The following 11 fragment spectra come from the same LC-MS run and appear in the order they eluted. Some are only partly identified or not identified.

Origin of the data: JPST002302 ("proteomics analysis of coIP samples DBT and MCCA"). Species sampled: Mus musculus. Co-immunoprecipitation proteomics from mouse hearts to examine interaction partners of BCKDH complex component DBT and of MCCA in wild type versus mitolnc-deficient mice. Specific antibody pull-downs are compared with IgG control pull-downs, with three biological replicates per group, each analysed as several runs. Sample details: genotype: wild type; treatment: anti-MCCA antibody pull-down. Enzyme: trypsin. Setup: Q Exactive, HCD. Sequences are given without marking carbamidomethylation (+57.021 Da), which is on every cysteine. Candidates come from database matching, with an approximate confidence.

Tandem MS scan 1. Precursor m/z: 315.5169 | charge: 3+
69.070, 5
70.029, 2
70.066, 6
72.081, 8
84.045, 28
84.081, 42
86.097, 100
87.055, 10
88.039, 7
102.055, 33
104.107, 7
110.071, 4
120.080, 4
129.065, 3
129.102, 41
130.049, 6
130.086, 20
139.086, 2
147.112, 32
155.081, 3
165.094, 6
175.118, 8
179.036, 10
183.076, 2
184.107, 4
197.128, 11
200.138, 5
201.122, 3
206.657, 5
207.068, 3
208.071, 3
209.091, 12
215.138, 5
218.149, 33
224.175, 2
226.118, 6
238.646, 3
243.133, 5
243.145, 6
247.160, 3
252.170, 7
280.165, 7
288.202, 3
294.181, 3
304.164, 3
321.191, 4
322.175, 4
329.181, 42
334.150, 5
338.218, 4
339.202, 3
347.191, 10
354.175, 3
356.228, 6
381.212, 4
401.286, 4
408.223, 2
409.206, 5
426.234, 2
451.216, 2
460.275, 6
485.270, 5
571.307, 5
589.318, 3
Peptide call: NKIQ(deam)LEAK
How sure: firm
Fragment matches: 84.05: imm(E-18); 84.08: imm(K-17); 86.10: imm(L/I); 87.06: a_1; 102.06: imm(E); 129.10: y_1-18; 130.09: y_1-17; 147.11: y_1; 165.09: y_3-18^2; 200.14: y_2-18; 201.12: y_2-17; 215.14: int(IQ(deam)-28); 218.15: y_2; 226.12: b_2-17; 243.13: int(IQ(deam)); 243.15: b_2; 329.18: y_3-18; 338.22: b_3-18; 339.20: b_3-17; 347.19: y_3; 356.23: b_3; 460.28: y_4; 485.27: b_4; 571.31: y_5-18; 589.32: y_5

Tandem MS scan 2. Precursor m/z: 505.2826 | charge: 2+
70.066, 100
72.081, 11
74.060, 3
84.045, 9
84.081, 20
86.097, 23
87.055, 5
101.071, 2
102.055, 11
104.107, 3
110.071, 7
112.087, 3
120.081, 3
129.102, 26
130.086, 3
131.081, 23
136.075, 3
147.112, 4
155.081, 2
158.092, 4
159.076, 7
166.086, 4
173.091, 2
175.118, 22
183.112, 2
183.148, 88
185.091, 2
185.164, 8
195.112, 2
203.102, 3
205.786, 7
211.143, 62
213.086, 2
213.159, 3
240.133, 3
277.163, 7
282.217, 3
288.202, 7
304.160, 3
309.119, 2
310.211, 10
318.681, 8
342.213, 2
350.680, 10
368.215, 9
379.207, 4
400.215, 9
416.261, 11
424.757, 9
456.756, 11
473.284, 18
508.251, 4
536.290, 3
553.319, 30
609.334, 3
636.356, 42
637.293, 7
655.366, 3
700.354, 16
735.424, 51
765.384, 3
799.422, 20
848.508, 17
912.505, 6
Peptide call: PLVM(ox)HQLR
How sure: firm
Fragment matches: 70.07: imm(P); 72.08: imm(V); 84.05: imm(Q-17); 86.10: imm(L/I); 101.07: imm(Q); 110.07: imm(H); 112.09: imm(R-17); 158.09: y_1-17; 175.12: y_1; 183.15: a_2; 185.16: int(LV-28); 211.14: b_2; 213.16: int(LV); 277.16: y_4^2; 282.22: a_3; 288.20: y_2; 310.21: b_3; 318.68: y_5-64^2; 350.68: y_5^2; 368.22: y_6-64^2; 379.21: int(HQL); 400.22: y_6^2; 416.26: y_3; 424.76: y_7-64^2; 456.76: y_7^2; 473.28: prec-64^2; 536.29: y_4-17; 553.32: y_4; 636.36: y_5-64; 700.35: y_5; 735.42: y_6-64; 799.42: y_6; 848.51: y_7-64; 912.51: y_7

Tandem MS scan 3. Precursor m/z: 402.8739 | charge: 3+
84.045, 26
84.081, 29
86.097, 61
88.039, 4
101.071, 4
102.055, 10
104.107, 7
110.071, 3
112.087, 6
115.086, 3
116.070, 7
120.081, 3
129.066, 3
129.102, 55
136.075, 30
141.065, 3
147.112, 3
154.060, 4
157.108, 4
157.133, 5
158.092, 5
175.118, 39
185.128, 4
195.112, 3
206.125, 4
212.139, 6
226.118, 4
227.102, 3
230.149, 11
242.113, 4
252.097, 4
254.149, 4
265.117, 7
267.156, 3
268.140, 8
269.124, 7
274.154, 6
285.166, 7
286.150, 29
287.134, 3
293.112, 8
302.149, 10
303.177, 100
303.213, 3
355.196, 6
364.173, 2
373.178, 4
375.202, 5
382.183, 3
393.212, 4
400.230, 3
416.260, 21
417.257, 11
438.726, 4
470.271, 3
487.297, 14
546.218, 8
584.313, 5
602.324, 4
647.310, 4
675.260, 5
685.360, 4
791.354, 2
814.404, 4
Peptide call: TKYET(-h2o)DAIQR
How sure: tentative
Next best: TKYETD(-h2o)AIQR (speculative); TKYE(-h2o)TDAIQR (speculative)
Fragment matches, assuming the first: 84.05: imm(E-18); 84.08: imm(K-17); 86.10: imm(L/I); 88.04: imm(D); 101.07: imm(Q); 102.06: imm(E); 112.09: imm(R-17); 136.08: imm(Y); 157.11: y_1-18; 157.13: int(AI-28); 158.09: y_1-17; 175.12: y_1; 185.13: int(AI); 212.14: b_2-18; 230.15: b_2; 265.12: int(YE-28); 285.17: y_2-18; 286.15: y_2-17; 293.11: int(YE); 303.18: y_2; 375.20: b_3-18; 393.21: b_3; 416.26: y_3; 470.27: y_4-17; 487.30: y_4; 584.31: y_5-18; 602.32: y_5; 685.36: y_6; 791.35: b_7; 814.40: y_7

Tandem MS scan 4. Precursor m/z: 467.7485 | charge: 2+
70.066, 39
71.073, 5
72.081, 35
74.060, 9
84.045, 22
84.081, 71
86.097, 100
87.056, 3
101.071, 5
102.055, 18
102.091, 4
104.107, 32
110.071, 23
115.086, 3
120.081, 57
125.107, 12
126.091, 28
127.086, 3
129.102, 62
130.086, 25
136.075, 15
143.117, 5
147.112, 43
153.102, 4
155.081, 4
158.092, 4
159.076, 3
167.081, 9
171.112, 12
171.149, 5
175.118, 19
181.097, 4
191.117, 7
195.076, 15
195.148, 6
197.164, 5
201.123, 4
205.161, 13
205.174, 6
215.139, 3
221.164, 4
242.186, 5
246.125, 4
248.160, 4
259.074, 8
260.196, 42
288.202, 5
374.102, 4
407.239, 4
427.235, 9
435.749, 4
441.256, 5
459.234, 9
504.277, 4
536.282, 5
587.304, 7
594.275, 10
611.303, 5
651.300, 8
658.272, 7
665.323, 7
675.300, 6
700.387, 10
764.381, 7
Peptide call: (ac)-KLEM(ox)DLK
How sure: good
Fragment matches: 84.05: imm(E-18); 84.08: imm(K-17); 86.10: imm(L/I); 102.06: imm(E); 129.10: y_1-18; 130.09: y_1-17; 143.12: a_1; 147.11: y_1; 171.11: b_1; 242.19: y_2-18; 260.20: y_2; 435.75: prec-64^2; 459.23: prec-17^2; 587.30: y_5-64; 611.30: b_5-64; 651.30: y_5; 658.27: b_5-17; 675.30: b_5; 700.39: y_6-64; 764.38: y_6

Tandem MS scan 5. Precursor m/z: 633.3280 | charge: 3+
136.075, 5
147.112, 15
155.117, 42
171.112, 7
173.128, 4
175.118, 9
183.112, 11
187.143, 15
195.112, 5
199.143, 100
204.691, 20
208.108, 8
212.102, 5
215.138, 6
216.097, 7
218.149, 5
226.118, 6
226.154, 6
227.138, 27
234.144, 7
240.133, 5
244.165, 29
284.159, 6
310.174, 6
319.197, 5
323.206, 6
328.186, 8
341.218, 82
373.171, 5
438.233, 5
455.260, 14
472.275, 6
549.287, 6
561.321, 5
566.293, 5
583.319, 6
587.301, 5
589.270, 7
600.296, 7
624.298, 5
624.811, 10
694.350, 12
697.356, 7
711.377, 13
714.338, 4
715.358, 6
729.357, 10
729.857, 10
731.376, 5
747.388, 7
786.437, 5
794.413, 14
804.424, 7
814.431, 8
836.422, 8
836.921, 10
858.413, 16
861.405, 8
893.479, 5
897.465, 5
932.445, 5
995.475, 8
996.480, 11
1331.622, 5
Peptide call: (+26)-TVTIKEDQVM(ox)QQNPPK
How sure: good
Fragment matches: 147.11: y_1; 171.11: y_3^2; 187.14: int(TI-28); 195.11: int(PP); 199.14: a_2; 212.10: int(NP); 215.14: int(TI); 226.15: y_2-18; 227.14: b_2; 244.17: y_2; 310.17: b_3-18; 323.21: y_3-18; 328.19: b_3; 341.22: y_3; 373.17: int(KED); 438.23: y_4-17; 455.26: y_4; 472.28: int(TIKE); 566.29: y_5-17; 583.32: y_5; 694.35: y_6-17; 697.36: y_12-64^2; 711.38: y_6; 729.36: y_12^2; 729.86: y_12^2 iso1; 794.41: y_7-64; 804.42: y_14-64^2; 836.42: y_14^2; 836.92: y_14^2 iso1; 858.41: y_7; 893.48: y_8-64

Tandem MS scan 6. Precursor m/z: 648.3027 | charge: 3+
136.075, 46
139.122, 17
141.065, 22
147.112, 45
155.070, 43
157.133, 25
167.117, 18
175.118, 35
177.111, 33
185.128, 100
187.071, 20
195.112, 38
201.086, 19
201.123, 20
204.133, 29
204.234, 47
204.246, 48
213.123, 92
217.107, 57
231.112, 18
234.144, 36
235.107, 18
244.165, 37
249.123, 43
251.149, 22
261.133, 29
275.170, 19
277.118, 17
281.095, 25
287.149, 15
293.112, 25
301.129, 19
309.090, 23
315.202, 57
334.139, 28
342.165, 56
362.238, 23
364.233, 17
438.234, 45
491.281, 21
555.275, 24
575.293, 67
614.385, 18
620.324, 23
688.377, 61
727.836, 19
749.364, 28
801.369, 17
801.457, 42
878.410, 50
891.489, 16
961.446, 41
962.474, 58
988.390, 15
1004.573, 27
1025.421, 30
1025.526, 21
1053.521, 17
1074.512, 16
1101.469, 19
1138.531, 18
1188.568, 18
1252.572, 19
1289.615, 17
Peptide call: (ac)-VAEFTTNLM(ox)EEEEKSK
How sure: good
Fragment matches: 147.11: y_1; 185.13: a_2; 195.11: b_2-18; 213.12: b_2; 234.14: y_2; 342.17: b_3; 362.24: y_3; 491.28: y_4; 620.32: y_5; 727.84: y_12^2; 749.36: y_6; 801.37: y_13^2; 878.41: y_7; 961.45: y_8-64; 1138.53: y_9; 1188.57: y_10-64; 1252.57: y_10; 1289.62: y_11-64

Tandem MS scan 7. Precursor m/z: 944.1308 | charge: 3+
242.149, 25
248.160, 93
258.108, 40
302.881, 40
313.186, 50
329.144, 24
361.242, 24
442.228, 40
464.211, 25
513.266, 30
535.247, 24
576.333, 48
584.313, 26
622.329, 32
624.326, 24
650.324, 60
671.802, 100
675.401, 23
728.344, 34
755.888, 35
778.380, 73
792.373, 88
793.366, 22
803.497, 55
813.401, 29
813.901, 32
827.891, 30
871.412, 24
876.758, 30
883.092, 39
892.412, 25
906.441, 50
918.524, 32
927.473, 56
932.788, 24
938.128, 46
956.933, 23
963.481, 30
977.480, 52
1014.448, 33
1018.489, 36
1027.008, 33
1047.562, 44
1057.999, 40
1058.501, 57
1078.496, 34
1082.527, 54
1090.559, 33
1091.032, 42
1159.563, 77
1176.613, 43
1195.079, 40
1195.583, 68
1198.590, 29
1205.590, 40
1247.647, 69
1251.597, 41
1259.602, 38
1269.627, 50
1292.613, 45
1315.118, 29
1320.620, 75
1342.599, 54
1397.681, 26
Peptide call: ALQEAHQQALDDLQAEEDKVNTLTK + a sodium ion in place of a proton (+21.982 Da) (site open)
How sure: good
Fragment matches: 242.15: int(LQ); 248.16: y_2; 258.11: int(QE); 313.19: b_3; 329.14: int(QEA); 361.24: y_3; 442.23: b_4; 513.27: b_5; 576.33: y_5; 622.33: a_6; 624.33: y_11^2; 650.32: b_6; 671.80: b_12^2; 675.40: y_6; 728.34: b_13^2; 778.38: b_7; 792.37: b_14^2; 803.50: y_7; 813.40: y_14^2; 813.90: y_14^2 iso1; 827.89: b_15^2; 892.41: b_16^2; 906.44: b_8; 918.52: y_8; 938.13: prec-18^3; 956.93: b_17^2; 977.48: b_9; 1014.45: b_18^2; 1018.49: y_18-17^2; 1027.01: y_18^2; 1047.56: y_9; 1078.50: b_19^2; 1082.53: y_19-17^2; 1090.56: b_10; 1091.03: y_19^2; 1159.56: y_20^2; 1176.61: y_10; 1195.08: y_21^2; 1195.58: y_21^2 iso1; 1205.59: b_11; 1247.65: y_11; 1259.60: y_22^2; 1315.12: y_23-17^2; 1342.60: b_12

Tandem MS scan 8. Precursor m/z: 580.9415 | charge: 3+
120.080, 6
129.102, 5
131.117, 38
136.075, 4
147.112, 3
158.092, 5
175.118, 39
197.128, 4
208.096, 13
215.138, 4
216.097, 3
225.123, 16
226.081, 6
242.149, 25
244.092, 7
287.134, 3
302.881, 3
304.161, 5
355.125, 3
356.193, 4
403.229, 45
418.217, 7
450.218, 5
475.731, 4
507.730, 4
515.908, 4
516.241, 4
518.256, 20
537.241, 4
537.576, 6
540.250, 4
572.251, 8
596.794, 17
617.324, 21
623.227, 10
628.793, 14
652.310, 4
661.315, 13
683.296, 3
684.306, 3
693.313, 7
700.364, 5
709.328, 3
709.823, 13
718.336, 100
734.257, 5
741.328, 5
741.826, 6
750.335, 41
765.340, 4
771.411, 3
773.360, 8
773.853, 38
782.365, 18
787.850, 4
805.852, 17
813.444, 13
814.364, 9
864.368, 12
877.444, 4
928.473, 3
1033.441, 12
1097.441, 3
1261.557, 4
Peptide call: LQNEIEDLM(ox)VDVER with a sodium ion in place of a proton (+21.982 Da); the site is not settled
How sure: good
Fragment matches: 158.09: y_1-17; 175.12: y_1; 216.10: int(NE-28); 225.12: b_2-17; 226.08: int(NE-18); 242.15: b_2; 244.09: int(NE); 287.13: y_2-17; 304.16: y_2; 356.19: b_3; 403.23: y_3; 475.73: y_8-64^2; 507.73: y_8^2; 518.26: y_4; 540.25: y_9-64^2; 572.25: y_9^2; 596.79: y_10-64^2; 617.32: y_5; 628.79: y_10^2; 661.32: y_11-64^2; 684.31: y_11-18^2; 693.31: y_11^2; 700.36: y_6-64; 718.34: y_12-64^2; 741.33: y_12-18^2; 741.83: y_12-17^2; 750.34: y_12^2; 782.37: y_13-64^2; 805.85: y_13-17^2; 813.44: y_7-64; 814.36: y_13^2; 864.37: b_7; 877.44: y_7

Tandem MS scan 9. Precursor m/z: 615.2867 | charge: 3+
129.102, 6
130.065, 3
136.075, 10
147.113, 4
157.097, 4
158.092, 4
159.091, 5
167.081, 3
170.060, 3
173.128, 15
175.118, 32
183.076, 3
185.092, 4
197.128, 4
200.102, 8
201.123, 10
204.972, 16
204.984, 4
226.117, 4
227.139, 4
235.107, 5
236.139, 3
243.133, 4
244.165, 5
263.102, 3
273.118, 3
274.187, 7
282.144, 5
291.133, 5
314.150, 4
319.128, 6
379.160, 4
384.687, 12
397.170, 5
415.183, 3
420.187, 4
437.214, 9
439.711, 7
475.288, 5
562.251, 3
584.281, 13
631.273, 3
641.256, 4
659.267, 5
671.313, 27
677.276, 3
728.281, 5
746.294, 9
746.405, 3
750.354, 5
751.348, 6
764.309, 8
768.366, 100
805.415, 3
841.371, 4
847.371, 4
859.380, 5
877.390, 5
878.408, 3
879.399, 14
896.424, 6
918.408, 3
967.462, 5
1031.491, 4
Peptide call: (ac)-EKDFDSLAQPSFFDR
How sure: good
Fragment matches: 157.10: int(PS-28); 158.09: y_1-17; 167.08: int(PS-18); 173.13: int(SL-28); 175.12: y_1; 185.09: int(PS); 200.10: int(AQ); 201.12: int(SL); 226.12: int(QP); 235.11: int(SF); 263.10: int(DF); 273.12: y_2-17; 282.14: b_2-18; 384.69: y_6^2; 397.17: b_3-18; 415.18: b_3; 420.19: y_3-17; 437.21: y_3; 439.71: y_7-18^2; 562.25: b_4; 584.28: y_4; 659.27: b_5-18; 671.31: y_5; 677.28: b_5; 746.29: b_6-18; 750.35: y_6-18; 764.31: b_6; 768.37: y_6; 859.38: b_7-18; 877.39: b_7; 878.41: y_7-18; 879.40: y_7-17; 896.42: y_7; 967.46: y_8

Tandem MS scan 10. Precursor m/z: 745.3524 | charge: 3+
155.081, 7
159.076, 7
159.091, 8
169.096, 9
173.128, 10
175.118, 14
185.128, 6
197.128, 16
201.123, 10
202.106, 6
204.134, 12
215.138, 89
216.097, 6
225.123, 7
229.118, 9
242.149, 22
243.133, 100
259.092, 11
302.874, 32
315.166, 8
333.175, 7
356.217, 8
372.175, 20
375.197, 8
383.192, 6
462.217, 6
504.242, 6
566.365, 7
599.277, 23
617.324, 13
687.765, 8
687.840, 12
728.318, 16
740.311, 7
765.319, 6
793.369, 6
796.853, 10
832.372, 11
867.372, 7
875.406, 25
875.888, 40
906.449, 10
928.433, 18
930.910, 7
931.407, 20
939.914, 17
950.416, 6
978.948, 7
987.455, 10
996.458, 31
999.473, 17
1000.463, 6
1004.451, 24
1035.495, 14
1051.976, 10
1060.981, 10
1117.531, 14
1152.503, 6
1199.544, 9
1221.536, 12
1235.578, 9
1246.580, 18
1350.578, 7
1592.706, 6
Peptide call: LELQSALEEAEASLEHEEGK and a sodium ion in place of a proton (+21.982 Da), position not fixed by the fragments
How sure: good
Fragment matches: 159.08: int(SA); 173.13: int(SL-28); 185.13: int(AL); 201.12: int(SL); 204.13: y_2; 215.14: a_2; 216.10: int(QS); 225.12: b_2-18; 242.15: int(LQ); 243.13: b_2; 259.09: int(EE); 315.17: y_3-18; 333.18: y_3; 356.22: b_3; 462.22: y_4; 599.28: y_5; 728.32: y_6; 740.31: y_13^2; 796.85: y_14^2; 832.37: y_15^2; 867.37: y_16-17^2; 875.89: y_16^2; 928.43: y_8; 930.91: y_17-18^2; 931.41: y_17-17^2; 939.91: y_17^2; 987.46: y_18-18^2; 996.46: y_18^2; 999.47: y_9; 1035.50: b_9; 1051.98: y_19-18^2; 1060.98: y_19^2; 1199.54: y_11; 1235.58: b_11; 1350.58: y_12; 1592.71: y_14

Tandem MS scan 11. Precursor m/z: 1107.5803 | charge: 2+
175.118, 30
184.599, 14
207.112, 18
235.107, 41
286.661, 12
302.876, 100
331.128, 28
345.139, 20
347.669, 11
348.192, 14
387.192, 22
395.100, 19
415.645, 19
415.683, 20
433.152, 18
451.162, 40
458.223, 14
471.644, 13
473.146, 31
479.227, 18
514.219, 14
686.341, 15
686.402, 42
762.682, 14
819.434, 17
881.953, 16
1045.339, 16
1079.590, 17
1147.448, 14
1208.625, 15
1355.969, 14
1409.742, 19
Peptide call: SFLTQDLSLEFLNLINM(ox)AK isolated at M+1
How sure: good
Fragment matches: 207.11: a_2; 235.11: b_2; 348.19: b_3; 479.23: y_4; 819.43: y_7; 1079.59: y_9; 1208.63: y_10